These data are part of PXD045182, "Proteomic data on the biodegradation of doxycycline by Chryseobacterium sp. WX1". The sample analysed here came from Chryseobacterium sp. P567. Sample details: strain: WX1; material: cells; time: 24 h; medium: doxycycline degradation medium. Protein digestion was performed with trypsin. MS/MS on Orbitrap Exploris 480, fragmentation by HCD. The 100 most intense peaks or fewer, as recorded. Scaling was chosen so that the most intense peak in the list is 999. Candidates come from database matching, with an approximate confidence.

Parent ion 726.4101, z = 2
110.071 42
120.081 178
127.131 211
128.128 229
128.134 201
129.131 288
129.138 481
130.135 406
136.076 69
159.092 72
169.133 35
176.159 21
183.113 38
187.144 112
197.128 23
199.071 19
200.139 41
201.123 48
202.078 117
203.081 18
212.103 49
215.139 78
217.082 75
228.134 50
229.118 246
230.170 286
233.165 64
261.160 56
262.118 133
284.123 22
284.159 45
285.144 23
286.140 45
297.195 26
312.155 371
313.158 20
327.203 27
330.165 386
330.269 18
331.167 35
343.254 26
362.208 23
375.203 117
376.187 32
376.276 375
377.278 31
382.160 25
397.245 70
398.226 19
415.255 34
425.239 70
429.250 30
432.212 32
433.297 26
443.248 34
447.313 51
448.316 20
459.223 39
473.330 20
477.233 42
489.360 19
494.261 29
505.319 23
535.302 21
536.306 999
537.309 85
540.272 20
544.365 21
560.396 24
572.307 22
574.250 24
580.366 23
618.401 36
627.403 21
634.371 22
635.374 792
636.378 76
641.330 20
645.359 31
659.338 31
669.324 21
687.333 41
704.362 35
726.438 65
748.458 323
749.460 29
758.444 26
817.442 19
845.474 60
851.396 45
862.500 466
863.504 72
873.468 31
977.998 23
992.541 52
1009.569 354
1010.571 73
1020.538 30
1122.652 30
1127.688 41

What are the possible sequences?
LDTLFNLVC[Carbamidomethyl]K[TMT6plex] [secure, 99%]

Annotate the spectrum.
376.276: y1 | 536.306: y2 | 635.374: y3 | 748.458: y4 | 862.500: y5 | 1009.569: y6 | 1122.652: y7 | 229.118: b2 | 330.165: b3 | 443.248: b4 | 704.362: b6 | 817.442: b7 | 845.474: y5-NH3 | 992.541: y6-NH3 | 312.155: b3-H2O | 425.239: b4-H2O | 572.307: b5-H2O | 687.333: b6-NH3 | 201.123: a2 | 415.255: a4 | 187.144: int. TL-CO | 197.128: int. TL-H2O | 199.071: int. DT-H2O | 200.139: int. NL-CO | 215.139: int. TL | 217.082: int. DT | 228.134: int. NL | 233.165: int. LF-CO | 261.160: int. LF | 262.118: int. FN | 327.203: int. NLV | 362.208: int. TLF | 375.203: int. LFN | 477.233: int. DTLF | 120.081: imm. F | 230.170: whole tag | 127.131: tag reporter | 128.128: tag reporter | 128.134: tag reporter | 129.131: tag reporter | 129.138: tag reporter | 130.135: tag reporter | 313.158: b3-H2O isotope | 331.167: b3 isotope | 377.278: y1 isotope | 537.309: y2 isotope | 636.378: y3 isotope | 749.460: y4 isotope | 863.504: y5 isotope | 1010.571: y6 isotope

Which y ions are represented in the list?
y1, y2, y3, y4, y5, y6 and y7.

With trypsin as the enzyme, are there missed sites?
None were missed.